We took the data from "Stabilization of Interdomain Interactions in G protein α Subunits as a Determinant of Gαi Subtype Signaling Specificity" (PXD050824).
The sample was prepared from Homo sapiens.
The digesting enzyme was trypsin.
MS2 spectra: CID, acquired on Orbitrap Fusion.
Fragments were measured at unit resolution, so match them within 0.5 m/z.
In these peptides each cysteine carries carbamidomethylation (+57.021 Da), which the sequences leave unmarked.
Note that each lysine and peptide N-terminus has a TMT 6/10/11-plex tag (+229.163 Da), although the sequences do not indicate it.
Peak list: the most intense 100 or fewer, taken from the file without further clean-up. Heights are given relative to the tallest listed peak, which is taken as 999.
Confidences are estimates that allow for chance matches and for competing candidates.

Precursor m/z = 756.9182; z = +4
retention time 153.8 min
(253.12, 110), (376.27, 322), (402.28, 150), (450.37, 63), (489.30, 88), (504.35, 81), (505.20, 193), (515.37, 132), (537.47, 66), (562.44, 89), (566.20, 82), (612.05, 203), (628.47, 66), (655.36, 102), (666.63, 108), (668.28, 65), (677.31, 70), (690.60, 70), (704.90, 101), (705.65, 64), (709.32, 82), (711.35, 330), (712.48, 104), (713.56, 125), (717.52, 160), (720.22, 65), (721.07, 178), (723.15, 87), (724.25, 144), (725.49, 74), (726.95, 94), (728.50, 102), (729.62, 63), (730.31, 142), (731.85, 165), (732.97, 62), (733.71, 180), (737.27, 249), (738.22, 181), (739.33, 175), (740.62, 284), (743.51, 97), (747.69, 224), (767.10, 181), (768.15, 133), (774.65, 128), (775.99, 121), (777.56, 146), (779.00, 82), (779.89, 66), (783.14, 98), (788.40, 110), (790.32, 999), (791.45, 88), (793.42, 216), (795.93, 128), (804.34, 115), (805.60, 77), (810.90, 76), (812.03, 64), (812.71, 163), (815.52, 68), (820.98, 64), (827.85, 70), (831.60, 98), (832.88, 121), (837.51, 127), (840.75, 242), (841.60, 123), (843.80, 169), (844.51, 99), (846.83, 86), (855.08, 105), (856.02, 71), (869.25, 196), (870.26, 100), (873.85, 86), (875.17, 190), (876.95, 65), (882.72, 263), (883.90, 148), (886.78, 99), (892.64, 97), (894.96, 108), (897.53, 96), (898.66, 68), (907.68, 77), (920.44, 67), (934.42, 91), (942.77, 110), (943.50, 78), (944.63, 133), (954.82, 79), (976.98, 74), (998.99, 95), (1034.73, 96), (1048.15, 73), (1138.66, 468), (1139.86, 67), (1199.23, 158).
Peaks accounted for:
402.28: y3 +NLR
515.37: y4 +L
628.47: y5 +L
566.20: b4
612.05: b10^2+
704.90: b11^2+ +W
840.75: b14^2+ +AEA
869.25: b15^2+ +G
998.99: b17^2+ +FL
1199.23: b21^2+
942.77: b16^2+ or y17-H2O^2+
1034.73: b18^2+ or b8-H2O
Suggested sequence: GHAAPILYAVWAEAGFLAEAELLNLR
Posterior probability: 0.99
Chemical formula: C139[13C]4H219N34[15N]O37
Calculated monoisotopic mass: 3023.6436 Da
Mass error: +0.0 ppm
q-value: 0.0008
Protein: Transketolase (TKT, P29401)
Observed mass: 3023.644 Da
Stretches of unproven order: G1-A4, P5-V10, A12-A14, F16-L17, A18-E21, N24-R26